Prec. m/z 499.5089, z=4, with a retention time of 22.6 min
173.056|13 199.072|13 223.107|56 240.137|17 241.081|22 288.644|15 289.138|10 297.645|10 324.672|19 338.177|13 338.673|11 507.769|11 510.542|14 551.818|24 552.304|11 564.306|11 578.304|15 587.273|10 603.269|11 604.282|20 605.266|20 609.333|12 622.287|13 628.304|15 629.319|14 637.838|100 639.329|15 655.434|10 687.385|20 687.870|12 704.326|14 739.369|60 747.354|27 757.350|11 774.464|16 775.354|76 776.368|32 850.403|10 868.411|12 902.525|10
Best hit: QKDSYVGDEAQSKRGILT
P(correct): 0.90
Modifications: none; Theoretical neutral mass: 1994.0069 Da; Precursor error: -0.2 ppm; Cleavages seen: 5 of 17; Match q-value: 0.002; Residues whose order the peaks leave open: Q1-Y5, E9-A10, Q11-T18
Labelled peaks:
173.056|13(?) 199.072|13(?) 223.107|56(?) 240.137|17(b2-NH3) 241.081|22(?) 288.644|15(?) 289.138|10(?) 297.645|10(?) 324.672|19(?) 338.177|13(?) 338.673|11(?) 507.769|11(?) 510.542|14(?) 551.818|24(y10++) 552.304|11(?) 564.306|11(?) 578.304|15(?) 587.273|10(?) 603.269|11(?) 604.282|20(b5-H2O) 605.266|20(b5-NH3) 609.333|12(y11++) 622.287|13(b5) 628.304|15(?) 629.319|14(y12-NH3++) 637.838|100(y12++) 639.329|15(?) 655.434|10(?) 687.385|20(y13++) 687.870|12(?) 704.326|14(b6-NH3) 739.369|60(?) 747.354|27(?) 757.350|11(?) 774.464|16(?) 775.354|76(?) 776.368|32(?) 850.403|10(?) 868.411|12(?) 902.525|10(y8)

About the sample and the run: Source species: Homo sapiens. Healthy donors gave serum before a meal and 3, 5, 7 and 9 h after a meal to follow how microbiota-derived (non-human) peptides in the bloodstream change over time after food intake. Serum peptidomes were searched against a combined human and human-microbiota protein database. No protease digestion was performed before the peptides were measured. For these measurements the instrument was Q Exactive HF.